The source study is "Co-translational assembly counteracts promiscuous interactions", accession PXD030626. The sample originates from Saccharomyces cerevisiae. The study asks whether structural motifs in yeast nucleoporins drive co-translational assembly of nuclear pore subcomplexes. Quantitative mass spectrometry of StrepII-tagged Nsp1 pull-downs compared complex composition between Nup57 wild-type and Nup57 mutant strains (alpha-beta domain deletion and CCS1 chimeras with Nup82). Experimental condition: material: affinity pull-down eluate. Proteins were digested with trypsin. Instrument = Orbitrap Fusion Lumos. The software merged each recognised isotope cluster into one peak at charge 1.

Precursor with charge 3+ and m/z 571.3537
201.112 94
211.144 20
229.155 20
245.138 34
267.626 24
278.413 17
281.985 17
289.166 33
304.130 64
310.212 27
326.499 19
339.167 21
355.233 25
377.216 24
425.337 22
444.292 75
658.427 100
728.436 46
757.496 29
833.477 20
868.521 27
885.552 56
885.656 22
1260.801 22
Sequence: QLIYPLVQVTLGVIR
Probability: 0.90
PTMs: none
Molecular formula: C81H138N20O20
Calculated monoisotopic mass: 1711.0396 Da
Share of listed intensity explained: 47%
Bonds covered: 6 of 14
Protein match: Nucleolar complex protein 2 (NOC2, P39744)
Annotated peaks:
mz,ion
211.144,int(PL)
310.212,int(PLV)
355.233,b3
444.292,y4
658.427,y6
728.436,b6
757.496,y7
868.521,y8-17
885.552,y8